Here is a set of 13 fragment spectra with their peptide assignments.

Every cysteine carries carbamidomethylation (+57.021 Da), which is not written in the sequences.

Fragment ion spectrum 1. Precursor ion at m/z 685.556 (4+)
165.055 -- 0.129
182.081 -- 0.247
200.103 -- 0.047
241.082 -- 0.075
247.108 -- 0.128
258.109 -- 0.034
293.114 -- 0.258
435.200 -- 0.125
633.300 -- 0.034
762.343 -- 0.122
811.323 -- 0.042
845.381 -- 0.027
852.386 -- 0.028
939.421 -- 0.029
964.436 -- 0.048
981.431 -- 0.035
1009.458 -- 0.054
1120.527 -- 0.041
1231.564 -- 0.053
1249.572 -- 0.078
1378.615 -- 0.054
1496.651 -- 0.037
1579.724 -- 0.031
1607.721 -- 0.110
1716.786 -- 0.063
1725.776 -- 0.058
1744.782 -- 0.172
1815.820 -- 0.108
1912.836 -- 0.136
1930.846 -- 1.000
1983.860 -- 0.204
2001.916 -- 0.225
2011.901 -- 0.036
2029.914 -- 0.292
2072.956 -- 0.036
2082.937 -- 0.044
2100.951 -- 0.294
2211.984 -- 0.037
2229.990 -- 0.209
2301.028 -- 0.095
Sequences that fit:
  YRDPTETEKEETGAHADVAEAQEY, almost certain
What each peak is: 182.081 -> y1 +Y | 435.200 -> b3 +YRD | 633.300 -> b5 +PT | 762.343 -> b6 +E | 1120.527 -> b9 +TEK | 1249.572 -> b10 +E | 1378.615 -> b11 +E | 1607.721 -> b14 +TGA | 1744.782 -> b15 +H | 1815.820 -> b16 +A | 1930.846 -> b17 +D | 2029.914 -> b18 +V | 2100.951 -> b19 +A | 2229.990 -> b20 +E | 2301.028 -> b21 +A | 293.114 -> y2-H2O | 845.381 -> b7-H2O | 1231.564 -> b10-H2O | 1912.836 -> b17-H2O | 2011.901 -> b18-H2O | 2082.937 -> b19-H2O | 2211.984 -> b20-H2O | 1579.724 -> a14 | 1716.786 -> a15 | 2001.916 -> a18 | 2072.956 -> a19 | 200.103 -> internal AQ | 258.109 -> internal QE

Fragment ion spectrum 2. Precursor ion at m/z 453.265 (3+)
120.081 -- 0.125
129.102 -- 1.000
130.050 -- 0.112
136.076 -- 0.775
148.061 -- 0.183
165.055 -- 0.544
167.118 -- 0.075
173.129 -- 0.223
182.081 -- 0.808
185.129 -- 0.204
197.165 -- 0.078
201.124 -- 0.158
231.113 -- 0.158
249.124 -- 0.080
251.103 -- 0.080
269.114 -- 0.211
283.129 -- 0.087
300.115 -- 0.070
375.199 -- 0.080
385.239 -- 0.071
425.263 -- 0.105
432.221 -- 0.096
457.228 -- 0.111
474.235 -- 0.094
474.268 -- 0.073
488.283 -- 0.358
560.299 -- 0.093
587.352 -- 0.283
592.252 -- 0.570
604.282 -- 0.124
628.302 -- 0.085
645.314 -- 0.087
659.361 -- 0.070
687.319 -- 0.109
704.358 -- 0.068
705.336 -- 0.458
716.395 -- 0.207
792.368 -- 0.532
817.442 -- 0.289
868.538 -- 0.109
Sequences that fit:
  KINGKTEVAERL, highly likely
What each peak is: 488.283 -> y4 | 587.352 -> y5 +V | 716.395 -> y6 +E | 817.442 -> y7 +T

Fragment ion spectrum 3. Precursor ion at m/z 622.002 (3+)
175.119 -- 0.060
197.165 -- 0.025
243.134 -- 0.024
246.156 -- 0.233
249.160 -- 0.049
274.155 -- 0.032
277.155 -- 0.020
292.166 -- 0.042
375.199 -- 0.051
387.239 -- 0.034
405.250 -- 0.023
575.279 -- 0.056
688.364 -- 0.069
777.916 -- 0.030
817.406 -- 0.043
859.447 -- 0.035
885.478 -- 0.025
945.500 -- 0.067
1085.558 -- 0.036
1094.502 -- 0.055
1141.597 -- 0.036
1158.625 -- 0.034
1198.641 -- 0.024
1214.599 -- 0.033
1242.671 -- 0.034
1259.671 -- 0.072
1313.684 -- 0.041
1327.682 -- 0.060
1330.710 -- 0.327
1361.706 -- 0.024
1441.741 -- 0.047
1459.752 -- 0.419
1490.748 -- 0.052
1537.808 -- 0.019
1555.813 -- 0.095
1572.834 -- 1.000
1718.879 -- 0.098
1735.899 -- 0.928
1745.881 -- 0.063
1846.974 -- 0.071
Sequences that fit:
  KYLEATGRKEIAEEAR, highly likely
What each peak is: 175.119 -> y1 +R | 246.156 -> y2 +A | 375.199 -> y3 +E | 575.279 -> y5 +AE | 688.364 -> y6 +I | 817.406 -> y7 +E | 945.500 -> y8 +K | 1158.625 -> y10 +GR | 1259.671 -> y11 +T | 1330.710 -> y12 +A | 1459.752 -> y13 +E | 1572.834 -> y14 +L | 1735.899 -> y15 +Y | 292.166 -> b2 +KY | 405.250 -> b3 +L | 1141.597 -> y10-NH3 | 1313.684 -> y12-NH3 | 1441.741 -> y13-H2O | 1555.813 -> y14-NH3 | 777.916 -> y14-H2O^2+ | 1718.879 -> y15-NH3 | 859.447 -> y15-H2O^2+ | 274.155 -> b2-H2O | 387.239 -> b3-H2O | 243.134 -> internal LE | 249.160 -> internal YL-CO | 277.155 -> internal YL

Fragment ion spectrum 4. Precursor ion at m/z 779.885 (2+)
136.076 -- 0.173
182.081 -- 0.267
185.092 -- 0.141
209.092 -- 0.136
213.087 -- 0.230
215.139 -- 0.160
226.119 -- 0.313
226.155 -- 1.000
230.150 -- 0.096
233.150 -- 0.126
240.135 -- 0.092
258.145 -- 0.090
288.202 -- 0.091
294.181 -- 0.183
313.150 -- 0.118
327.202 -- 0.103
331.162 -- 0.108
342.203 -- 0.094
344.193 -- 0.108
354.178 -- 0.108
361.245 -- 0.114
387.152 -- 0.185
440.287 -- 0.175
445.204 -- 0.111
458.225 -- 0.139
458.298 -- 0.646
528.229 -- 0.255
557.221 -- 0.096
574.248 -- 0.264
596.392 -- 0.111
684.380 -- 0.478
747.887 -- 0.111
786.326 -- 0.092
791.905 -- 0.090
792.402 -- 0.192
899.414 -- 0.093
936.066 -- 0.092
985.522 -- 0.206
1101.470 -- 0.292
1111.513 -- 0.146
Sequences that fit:
  SDKNEPDLSDPKTL, almost certain
What each peak is: 233.150 -> y2 +TL | 361.245 -> y3 +K | 458.298 -> y4 +P | 985.522 -> y9 | 331.162 -> b3 +SDK | 445.204 -> b4 +N | 574.248 -> b5 +E | 786.326 -> b7 +PD | 899.414 -> b8 +L | 1101.470 -> b10 +SD | 215.139 -> y2-H2O | 440.287 -> y4-H2O | 313.150 -> b3-H2O | 557.221 -> b5-NH3 | 327.202 -> internal PKT | 528.229 -> internal PDLSD

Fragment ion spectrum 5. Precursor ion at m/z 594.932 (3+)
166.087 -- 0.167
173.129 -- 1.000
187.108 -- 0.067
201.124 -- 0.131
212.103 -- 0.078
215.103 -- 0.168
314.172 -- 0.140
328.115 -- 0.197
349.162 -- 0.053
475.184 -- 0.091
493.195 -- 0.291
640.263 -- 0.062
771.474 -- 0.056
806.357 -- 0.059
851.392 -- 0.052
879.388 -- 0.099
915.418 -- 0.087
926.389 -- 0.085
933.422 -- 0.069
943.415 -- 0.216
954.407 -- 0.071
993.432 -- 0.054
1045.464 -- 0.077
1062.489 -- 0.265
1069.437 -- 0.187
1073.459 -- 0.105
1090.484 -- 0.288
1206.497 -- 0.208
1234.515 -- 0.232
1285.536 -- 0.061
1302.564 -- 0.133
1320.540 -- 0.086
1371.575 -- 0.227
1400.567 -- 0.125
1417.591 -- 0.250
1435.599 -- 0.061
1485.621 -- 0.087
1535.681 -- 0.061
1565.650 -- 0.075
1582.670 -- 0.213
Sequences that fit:
  SLPNHGEDRHFPDDF, almost certain
What each peak is: 166.087 -> y1 +F | 493.195 -> y4 +PDD | 640.263 -> y5 +F | 933.422 -> y7 +RH | 1234.515 -> y10 +GED | 1371.575 -> y11 +H | 1485.621 -> y12 +N | 1582.670 -> y13 +P | 201.124 -> b2 +SL | 475.184 -> y4-H2O | 915.418 -> y7-H2O | 1565.650 -> y13-NH3 | 173.129 -> a2 | 212.103 -> internal PN | 328.115 -> internal PDD | 349.162 -> internal PNH

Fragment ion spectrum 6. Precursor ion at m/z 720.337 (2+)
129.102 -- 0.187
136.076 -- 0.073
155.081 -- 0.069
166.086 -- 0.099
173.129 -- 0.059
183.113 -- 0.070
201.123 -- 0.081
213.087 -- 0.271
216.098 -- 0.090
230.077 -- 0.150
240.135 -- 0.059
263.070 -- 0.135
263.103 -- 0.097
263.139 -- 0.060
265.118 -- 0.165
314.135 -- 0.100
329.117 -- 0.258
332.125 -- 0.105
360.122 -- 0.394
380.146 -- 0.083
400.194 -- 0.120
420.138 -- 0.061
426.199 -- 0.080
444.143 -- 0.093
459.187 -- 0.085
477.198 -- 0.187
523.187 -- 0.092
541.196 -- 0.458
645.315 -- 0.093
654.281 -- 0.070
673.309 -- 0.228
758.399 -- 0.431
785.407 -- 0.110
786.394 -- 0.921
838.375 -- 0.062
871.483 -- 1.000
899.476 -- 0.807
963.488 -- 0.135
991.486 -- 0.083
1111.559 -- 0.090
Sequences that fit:
  ARGDCLIIPDM(+15.99)Y, almost certain
What each peak is: 329.117 -> y2 +M(+15.99)Y | 444.143 -> y3 +D | 541.196 -> y4 +P | 654.281 -> y5 +I | 400.194 -> b4 | 673.309 -> b6 +CL | 786.394 -> b7 +I | 899.476 -> b8 +I | 1111.559 -> b10 +PD | 265.118 -> y2-CH4SO | 380.146 -> y3-CH4SO | 477.198 -> y4-CH4SO | 523.187 -> y4-H2O | 645.315 -> a6 | 758.399 -> a7 | 871.483 -> a8 | 213.087 -> internal PD | 263.070 -> internal DM(+15.99) | 360.122 -> internal PDM(+15.99) | 136.076 -> Y immonium

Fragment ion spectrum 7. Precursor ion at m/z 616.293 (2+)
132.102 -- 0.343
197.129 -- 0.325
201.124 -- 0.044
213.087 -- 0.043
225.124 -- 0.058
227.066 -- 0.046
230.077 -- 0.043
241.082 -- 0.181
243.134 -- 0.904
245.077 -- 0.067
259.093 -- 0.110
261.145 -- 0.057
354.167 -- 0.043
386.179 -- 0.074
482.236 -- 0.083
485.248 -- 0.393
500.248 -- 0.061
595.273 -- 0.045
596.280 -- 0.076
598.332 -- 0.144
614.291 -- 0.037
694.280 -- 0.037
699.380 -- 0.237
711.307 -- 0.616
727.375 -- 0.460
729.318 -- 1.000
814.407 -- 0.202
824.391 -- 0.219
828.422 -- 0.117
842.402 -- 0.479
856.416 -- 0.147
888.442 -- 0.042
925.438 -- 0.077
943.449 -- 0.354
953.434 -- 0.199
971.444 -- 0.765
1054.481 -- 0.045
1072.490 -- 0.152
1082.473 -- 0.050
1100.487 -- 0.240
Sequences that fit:
  EDVRNDLEEL, almost certain
What each peak is: 132.102 -> y1 +L | 261.145 -> y2 +E | 888.442 -> y7 | 245.077 -> b2 +ED | 500.248 -> b4 +VR | 614.291 -> b5 +N | 729.318 -> b6 +D | 842.402 -> b7 +L | 971.444 -> b8 +E | 1100.487 -> b9 +E | 243.134 -> y2-H2O | 227.066 -> b2-H2O | 482.236 -> b4-H2O | 596.280 -> b5-H2O | 711.307 -> b6-H2O | 824.391 -> b7-H2O | 953.434 -> b8-H2O | 1082.473 -> b9-H2O | 814.407 -> a7 | 943.449 -> a8 | 1072.490 -> a9 | 230.077 -> internal ND | 241.082 -> internal EE-H2O | 259.093 -> internal EE | 386.179 -> internal RND | 485.248 -> internal DVRN

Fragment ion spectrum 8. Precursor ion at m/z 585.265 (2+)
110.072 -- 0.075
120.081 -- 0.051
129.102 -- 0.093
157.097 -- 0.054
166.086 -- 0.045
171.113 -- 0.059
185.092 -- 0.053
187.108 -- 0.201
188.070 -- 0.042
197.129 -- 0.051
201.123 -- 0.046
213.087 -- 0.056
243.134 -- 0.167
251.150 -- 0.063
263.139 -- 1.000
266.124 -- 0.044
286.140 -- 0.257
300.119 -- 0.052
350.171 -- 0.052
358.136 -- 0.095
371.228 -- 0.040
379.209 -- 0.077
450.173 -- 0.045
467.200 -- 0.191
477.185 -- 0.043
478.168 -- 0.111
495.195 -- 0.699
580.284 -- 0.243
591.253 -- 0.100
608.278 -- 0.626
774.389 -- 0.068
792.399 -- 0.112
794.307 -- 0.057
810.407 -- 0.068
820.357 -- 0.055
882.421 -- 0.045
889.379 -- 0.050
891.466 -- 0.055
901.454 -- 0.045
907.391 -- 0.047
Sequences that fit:
  NDQHIPDSPF, almost certain
What each peak is: 166.086 -> y1 +F | 263.139 -> y2 +P | 350.171 -> y3 +S | 358.136 -> b3 +NDQ | 495.195 -> b4 +H | 608.278 -> b5 +I | 820.357 -> b7 +PD | 907.391 -> b8 +S | 477.185 -> b4-H2O | 478.168 -> b4-NH3 | 591.253 -> b5-NH3 | 889.379 -> b8-H2O | 467.200 -> a4 | 580.284 -> a5 | 157.097 -> internal SP-CO | 185.092 -> internal SP | 213.087 -> internal PD | 251.150 -> internal HI | 266.124 -> internal QH | 300.119 -> internal PDS | 379.209 -> internal QHI | 110.072 -> H immonium | 120.081 -> F immonium

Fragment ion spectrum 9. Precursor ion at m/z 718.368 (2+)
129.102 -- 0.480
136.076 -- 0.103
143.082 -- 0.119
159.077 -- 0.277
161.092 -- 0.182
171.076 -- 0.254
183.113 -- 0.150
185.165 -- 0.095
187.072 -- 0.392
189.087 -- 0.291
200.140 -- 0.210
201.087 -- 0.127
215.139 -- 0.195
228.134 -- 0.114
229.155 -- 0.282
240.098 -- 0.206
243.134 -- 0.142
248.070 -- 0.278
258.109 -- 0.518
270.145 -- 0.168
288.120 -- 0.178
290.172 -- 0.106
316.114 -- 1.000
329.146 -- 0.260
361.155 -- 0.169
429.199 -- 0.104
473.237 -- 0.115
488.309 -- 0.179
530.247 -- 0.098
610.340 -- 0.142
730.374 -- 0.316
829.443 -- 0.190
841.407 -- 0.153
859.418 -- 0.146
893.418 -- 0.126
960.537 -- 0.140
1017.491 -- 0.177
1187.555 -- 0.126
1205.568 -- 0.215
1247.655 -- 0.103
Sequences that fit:
  STSAEGSTNLKEVL, highly likely
What each peak is: 488.309 -> y4 | 960.537 -> y9 | 1247.655 -> y12 +SAE | 189.087 -> b2 +ST | 1205.568 -> b12 | 171.076 -> b2-H2O | 258.109 -> b3-H2O | 329.146 -> b4-H2O | 1187.555 -> b12-H2O | 161.092 -> a2 | 288.120 -> internal SAE

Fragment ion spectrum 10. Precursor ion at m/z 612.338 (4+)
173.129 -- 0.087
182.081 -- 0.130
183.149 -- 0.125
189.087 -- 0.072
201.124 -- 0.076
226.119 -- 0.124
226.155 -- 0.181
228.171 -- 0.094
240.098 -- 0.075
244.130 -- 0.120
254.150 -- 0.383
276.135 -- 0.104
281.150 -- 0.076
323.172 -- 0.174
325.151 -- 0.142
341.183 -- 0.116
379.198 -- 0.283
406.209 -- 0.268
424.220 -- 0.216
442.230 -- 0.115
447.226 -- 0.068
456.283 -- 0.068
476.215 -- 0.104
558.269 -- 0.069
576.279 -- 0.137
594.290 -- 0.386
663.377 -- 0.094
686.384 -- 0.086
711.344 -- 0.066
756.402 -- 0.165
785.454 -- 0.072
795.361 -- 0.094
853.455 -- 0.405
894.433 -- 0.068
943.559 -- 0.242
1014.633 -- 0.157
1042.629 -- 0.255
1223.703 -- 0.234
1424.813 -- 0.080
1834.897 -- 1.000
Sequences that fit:
  KVIDKSNKPSVEVKVGSDNKQF, highly likely
What each peak is: 795.361 -> y7 | 894.433 -> y8 +V | 228.171 -> b2 +KV | 456.283 -> b4 +ID | 785.454 -> b7 +KSN | 663.377 -> b12^2+ | 1424.813 -> b13 +V | 276.135 -> y2-H2O

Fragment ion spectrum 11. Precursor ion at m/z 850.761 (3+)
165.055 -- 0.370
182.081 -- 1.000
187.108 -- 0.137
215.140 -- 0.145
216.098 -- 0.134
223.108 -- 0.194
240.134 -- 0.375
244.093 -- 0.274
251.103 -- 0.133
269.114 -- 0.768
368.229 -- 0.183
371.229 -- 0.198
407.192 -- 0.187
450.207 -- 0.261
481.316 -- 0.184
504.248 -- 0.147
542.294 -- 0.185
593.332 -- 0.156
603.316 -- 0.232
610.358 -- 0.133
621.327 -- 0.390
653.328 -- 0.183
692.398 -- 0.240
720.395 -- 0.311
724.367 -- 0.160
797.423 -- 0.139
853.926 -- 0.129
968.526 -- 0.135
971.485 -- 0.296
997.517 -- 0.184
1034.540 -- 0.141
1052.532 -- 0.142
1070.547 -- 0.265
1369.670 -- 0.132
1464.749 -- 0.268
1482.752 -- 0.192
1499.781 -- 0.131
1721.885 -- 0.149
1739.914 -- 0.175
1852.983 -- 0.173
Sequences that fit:
  EKKLEDNNVQGNLKEIVDQSSY, highly likely
What each peak is: 182.081 -> y1 +Y | 269.114 -> y2 +S | 971.485 -> b8 | 1070.547 -> b9 +V | 1369.670 -> b12 +QGN | 1482.752 -> b13 +L | 1739.914 -> b15 +KE | 1852.983 -> b16 +I | 251.103 -> y2-H2O | 240.134 -> b2-H2O | 368.229 -> b3-H2O | 481.316 -> b4-H2O | 610.358 -> b5-H2O | 1052.532 -> b9-H2O | 1464.749 -> b13-H2O | 797.423 -> b14-NH3^2+ | 1721.885 -> b15-H2O | 216.098 -> internal QS | 244.093 -> internal DQ | 371.229 -> internal KLE

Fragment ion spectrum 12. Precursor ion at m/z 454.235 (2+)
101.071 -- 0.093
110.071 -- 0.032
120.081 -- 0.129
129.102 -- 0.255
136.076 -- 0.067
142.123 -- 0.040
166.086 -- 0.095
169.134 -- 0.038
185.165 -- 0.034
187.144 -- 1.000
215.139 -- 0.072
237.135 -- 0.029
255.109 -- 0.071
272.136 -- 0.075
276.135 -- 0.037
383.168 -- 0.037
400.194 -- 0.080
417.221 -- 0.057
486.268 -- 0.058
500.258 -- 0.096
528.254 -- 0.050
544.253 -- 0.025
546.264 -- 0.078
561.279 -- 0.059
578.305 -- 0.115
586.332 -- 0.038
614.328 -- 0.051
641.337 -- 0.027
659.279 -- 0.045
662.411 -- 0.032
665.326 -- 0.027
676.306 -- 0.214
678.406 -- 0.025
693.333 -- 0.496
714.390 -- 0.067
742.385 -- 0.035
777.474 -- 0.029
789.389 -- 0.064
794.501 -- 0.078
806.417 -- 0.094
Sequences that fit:
  TLDRQQF, almost certain
What each peak is: 166.086 -> y1 +F | 578.305 -> y4 +RQQ | 693.333 -> y5 +D | 806.417 -> y6 +L | 215.139 -> b2 +TL | 486.268 -> b4 +DR | 614.328 -> b5 +Q | 742.385 -> b6 +Q | 276.135 -> y2-H2O | 561.279 -> y4-NH3 | 676.306 -> y5-NH3 | 789.389 -> y6-NH3 | 187.144 -> a2 | 586.332 -> a5 | 714.390 -> a6 | 272.136 -> internal DR | 400.194 -> internal DRQ | 528.254 -> internal DRQQ | 101.071 -> Q immonium | 120.081 -> F immonium

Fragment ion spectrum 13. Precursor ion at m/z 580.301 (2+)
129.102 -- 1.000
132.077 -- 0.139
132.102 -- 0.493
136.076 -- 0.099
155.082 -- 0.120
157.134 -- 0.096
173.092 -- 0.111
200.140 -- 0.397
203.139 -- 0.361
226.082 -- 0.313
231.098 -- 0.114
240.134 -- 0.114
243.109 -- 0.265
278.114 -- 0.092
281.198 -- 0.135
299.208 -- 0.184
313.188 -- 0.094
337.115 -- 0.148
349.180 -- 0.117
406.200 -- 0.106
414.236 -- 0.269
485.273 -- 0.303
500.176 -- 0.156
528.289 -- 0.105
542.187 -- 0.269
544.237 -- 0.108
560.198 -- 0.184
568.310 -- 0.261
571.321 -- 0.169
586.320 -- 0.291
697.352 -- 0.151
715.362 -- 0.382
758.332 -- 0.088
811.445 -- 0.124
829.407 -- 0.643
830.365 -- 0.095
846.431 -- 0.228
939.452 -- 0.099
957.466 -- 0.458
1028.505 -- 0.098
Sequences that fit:
  AKVDATENQAL, almost certain
What each peak is: 132.102 -> y1 +L | 203.139 -> y2 +A | 200.140 -> b2 +AK | 299.208 -> b3 +V | 414.236 -> b4 +D | 485.273 -> b5 +A | 586.320 -> b6 +T | 715.362 -> b7 +E | 829.407 -> b8 +N | 957.466 -> b9 +Q | 1028.505 -> b10 +A | 313.188 -> y3-H2O | 281.198 -> b3-H2O | 568.310 -> b6-H2O | 697.352 -> b7-H2O | 349.180 -> b7-H2O^2+ | 406.200 -> b8-H2O^2+ | 939.452 -> b9-H2O | 155.082 -> internal AT-H2O | 173.092 -> internal AT | 231.098 -> internal TE | 243.109 -> internal NQ

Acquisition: This sample is of Caenorhabditis elegans origin. Proteolysis: chymotrypsin.